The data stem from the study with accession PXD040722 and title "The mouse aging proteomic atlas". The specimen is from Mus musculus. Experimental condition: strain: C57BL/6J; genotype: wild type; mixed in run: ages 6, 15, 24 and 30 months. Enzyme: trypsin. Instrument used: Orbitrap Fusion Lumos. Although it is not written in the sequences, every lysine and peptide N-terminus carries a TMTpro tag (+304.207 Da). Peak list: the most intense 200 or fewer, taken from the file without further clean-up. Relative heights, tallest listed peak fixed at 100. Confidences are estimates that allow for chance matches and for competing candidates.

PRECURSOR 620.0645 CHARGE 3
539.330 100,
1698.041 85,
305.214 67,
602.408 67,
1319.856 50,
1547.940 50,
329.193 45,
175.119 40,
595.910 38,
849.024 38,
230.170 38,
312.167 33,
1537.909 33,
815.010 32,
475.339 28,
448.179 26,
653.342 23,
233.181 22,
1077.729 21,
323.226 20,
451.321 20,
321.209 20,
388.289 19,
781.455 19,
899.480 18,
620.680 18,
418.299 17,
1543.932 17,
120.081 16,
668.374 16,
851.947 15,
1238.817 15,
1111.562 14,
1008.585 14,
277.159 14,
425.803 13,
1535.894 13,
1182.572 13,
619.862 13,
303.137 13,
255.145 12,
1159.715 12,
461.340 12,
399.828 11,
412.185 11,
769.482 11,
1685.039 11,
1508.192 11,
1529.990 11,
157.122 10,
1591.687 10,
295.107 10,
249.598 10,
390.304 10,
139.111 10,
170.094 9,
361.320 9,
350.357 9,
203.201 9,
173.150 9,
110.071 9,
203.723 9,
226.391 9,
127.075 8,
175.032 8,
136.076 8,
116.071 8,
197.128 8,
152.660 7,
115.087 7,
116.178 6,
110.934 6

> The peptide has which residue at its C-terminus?
Arginine, R.

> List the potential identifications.
LKVQLEPIPGR
Confidence: confident, 99%

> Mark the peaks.
539.330 -> y5, 305.214 -> tag ion, 1319.856 -> b6, 329.193 -> y3, 175.119 -> y1, 595.910 -> b5++, 312.167 -> y3-NH3, 475.339 -> b3++, 1077.729 -> b4, 781.455 -> y7, 418.299 -> b1, 668.374 -> y6, 1008.585 -> y9, 425.803 -> b2++, 1529.990 -> b8, 390.304 -> a1

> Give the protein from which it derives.
Deoxyguanosine kinase, mitochondrial (Dguok, Q9QX60), residues 119 to 129.